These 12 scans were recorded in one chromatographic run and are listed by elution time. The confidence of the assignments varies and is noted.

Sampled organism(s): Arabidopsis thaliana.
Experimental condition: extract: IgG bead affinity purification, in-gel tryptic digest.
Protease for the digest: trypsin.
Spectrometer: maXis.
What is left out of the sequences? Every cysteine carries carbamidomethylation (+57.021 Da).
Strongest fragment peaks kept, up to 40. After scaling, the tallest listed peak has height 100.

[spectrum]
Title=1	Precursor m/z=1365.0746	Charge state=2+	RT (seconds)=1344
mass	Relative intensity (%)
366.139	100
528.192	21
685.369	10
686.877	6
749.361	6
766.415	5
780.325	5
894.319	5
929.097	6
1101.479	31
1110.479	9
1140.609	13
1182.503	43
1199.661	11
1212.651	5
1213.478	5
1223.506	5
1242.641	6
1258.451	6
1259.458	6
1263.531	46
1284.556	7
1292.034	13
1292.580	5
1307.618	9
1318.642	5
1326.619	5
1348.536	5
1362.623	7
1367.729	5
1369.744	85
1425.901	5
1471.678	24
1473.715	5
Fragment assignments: nothing assigned
Possible sequences: no reliable match

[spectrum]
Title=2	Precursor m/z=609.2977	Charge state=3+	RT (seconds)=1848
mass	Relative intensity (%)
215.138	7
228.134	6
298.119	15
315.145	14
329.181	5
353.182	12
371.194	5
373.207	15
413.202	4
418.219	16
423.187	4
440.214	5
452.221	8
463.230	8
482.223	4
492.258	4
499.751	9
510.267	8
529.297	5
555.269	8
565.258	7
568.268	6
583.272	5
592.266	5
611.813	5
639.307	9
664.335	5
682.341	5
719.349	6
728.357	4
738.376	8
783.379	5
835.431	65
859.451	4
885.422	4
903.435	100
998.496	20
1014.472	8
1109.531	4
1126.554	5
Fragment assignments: nothing assigned
Possible sequences: no confident match

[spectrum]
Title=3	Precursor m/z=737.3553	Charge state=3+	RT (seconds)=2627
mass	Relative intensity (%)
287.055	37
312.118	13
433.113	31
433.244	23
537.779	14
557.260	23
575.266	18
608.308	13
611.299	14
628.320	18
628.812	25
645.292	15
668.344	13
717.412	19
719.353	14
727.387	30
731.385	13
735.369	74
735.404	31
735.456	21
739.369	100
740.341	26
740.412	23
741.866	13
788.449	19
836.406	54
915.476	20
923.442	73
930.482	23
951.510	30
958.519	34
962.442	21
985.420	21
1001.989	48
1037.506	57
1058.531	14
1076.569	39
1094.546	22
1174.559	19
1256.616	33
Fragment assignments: nothing assigned
Possible sequences: none found

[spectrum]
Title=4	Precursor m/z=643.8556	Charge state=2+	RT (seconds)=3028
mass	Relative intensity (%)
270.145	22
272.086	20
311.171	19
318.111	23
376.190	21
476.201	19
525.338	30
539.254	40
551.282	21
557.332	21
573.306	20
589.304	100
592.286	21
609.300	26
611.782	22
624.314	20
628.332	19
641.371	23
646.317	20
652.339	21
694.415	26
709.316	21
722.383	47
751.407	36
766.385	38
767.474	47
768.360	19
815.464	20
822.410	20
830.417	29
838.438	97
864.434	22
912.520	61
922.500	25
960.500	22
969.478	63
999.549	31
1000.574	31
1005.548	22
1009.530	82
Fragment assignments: 589.304 -> y_5 | 912.520 -> y_8 | 999.549 -> y_9 | 270.145 -> b_3-H2O | 815.464 -> y_7
Possible sequences:
* STVSPLLPDVMK (fairly high, 85%)
Order not fixed by the main ion series: S1-V3, P8-K12
Further peaks fit a co-eluting peptide: YLSTVLFDATR [z=2] - 609.300 -> y_5 | 722.383 -> y_6 | 922.500 -> y_8 | 1009.530 -> y_9

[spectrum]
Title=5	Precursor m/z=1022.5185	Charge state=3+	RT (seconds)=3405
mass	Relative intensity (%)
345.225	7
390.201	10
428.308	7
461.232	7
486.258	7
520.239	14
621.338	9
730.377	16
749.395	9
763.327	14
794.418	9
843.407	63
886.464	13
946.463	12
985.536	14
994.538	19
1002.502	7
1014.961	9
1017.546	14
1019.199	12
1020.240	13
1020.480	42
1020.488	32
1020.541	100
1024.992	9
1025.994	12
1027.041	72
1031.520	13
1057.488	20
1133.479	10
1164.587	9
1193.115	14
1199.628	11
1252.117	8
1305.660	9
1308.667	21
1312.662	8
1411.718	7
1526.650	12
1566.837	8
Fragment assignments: nothing assigned
Possible sequences: unknown

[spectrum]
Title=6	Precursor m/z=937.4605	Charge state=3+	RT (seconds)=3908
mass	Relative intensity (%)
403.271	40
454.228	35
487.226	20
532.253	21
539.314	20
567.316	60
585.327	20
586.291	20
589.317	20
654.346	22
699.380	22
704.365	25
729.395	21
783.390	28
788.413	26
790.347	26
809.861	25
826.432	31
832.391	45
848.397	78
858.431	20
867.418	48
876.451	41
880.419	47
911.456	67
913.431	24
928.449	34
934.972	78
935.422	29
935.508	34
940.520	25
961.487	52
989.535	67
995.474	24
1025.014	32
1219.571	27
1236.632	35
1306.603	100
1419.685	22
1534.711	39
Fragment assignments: nothing assigned
Possible sequences: no reliable match

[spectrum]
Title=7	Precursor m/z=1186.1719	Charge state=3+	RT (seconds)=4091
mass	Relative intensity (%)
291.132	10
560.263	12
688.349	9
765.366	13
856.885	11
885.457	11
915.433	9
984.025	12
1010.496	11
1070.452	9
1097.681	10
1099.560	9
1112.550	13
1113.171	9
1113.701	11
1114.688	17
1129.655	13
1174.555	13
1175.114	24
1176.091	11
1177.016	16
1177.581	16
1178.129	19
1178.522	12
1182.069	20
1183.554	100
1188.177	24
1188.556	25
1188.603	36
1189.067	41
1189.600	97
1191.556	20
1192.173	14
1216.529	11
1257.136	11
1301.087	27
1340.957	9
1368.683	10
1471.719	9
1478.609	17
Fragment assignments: 1301.087 -> y_23 2+ | 1478.609 -> b_12 | 1216.529 -> b_10
Possible sequences:
* SPDDSYQYFLFDPELTGERDDADGNDANFSR (very low, 30%)

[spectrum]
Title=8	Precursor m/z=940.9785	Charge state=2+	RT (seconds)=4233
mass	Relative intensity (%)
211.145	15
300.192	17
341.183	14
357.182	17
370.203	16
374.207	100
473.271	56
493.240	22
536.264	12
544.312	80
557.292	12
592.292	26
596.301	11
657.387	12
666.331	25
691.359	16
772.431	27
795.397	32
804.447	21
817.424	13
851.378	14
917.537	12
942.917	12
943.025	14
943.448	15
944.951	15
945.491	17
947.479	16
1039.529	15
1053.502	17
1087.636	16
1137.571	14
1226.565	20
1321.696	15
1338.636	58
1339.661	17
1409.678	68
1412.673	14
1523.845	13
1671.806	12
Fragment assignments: nothing assigned
Possible sequences: no peptide assigned

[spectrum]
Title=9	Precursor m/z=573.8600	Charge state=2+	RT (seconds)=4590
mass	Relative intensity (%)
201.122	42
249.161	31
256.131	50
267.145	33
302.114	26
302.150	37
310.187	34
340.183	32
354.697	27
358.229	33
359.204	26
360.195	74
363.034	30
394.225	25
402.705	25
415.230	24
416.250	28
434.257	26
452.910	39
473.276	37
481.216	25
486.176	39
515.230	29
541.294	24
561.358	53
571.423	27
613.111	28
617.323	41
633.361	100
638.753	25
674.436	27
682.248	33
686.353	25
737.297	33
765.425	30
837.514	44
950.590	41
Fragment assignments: 561.358 -> b_4 | 473.276 -> y_5 | 674.436 -> b_5
Possible sequences:
* RYKIIGGIAR (very low, 35%)

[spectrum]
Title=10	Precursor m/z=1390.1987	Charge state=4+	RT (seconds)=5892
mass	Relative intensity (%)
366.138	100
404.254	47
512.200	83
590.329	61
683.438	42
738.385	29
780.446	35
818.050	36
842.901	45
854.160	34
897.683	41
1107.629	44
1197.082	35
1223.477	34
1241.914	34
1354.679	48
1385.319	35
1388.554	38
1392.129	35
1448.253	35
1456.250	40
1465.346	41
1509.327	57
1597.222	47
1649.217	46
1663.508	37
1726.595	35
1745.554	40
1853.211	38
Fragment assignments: nothing assigned
Possible sequences: unassigned

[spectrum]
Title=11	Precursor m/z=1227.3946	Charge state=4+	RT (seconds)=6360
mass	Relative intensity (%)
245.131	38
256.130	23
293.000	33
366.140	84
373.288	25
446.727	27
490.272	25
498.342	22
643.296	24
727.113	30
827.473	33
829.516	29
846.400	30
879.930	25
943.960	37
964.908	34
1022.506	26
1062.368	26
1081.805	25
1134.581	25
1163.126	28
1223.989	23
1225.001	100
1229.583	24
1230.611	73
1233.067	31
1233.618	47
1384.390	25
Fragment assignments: nothing assigned
Possible sequences: unassigned

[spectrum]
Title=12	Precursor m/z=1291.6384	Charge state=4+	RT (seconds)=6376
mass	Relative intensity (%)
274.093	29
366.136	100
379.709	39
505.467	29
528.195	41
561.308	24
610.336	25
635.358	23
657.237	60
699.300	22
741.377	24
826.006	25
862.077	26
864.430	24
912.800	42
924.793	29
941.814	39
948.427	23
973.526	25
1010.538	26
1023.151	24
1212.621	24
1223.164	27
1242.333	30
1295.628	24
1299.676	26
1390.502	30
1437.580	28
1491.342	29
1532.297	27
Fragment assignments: nothing assigned
Possible sequences: unassigned